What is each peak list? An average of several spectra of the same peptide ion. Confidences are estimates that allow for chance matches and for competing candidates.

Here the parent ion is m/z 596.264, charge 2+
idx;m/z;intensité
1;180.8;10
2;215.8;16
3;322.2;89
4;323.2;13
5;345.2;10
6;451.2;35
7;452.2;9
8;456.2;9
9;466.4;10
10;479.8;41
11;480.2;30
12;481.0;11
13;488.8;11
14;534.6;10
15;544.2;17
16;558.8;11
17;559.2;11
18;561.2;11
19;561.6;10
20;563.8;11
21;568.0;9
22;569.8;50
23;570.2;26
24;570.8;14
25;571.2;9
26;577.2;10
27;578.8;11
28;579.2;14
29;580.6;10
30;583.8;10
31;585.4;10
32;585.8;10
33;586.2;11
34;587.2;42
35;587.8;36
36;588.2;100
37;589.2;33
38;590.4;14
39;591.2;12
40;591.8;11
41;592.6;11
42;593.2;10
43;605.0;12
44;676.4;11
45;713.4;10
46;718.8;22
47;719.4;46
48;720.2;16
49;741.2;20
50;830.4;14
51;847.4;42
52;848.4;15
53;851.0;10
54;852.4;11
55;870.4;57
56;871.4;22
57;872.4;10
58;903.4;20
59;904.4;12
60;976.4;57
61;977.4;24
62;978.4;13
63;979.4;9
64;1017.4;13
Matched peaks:
y4 588.2
y2 322.2
y7 976.4
b7 870.4
y5 719.4
precursor-H2O^2+ 587.2
y6 847.4
y3 451.2
y4 13C 589.2
y7 13C 977.4
b7 13C 871.4
b6 741.2
y6 13C 848.4
b8 1017.4
y7^2+ 488.8
b7-H2O 852.4
b5-H2O 586.2
b3 345.2
y3 13C 452.2
b4-NH3 456.2
Top candidate: SQEQMHEFR - firm
Matched intensity: 50% | Residues the ladder does not order: S1-Q2

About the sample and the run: Sample origin: Danio rerio. Fragmentation type: CID. Fragment tolerance: 0.5 m/z.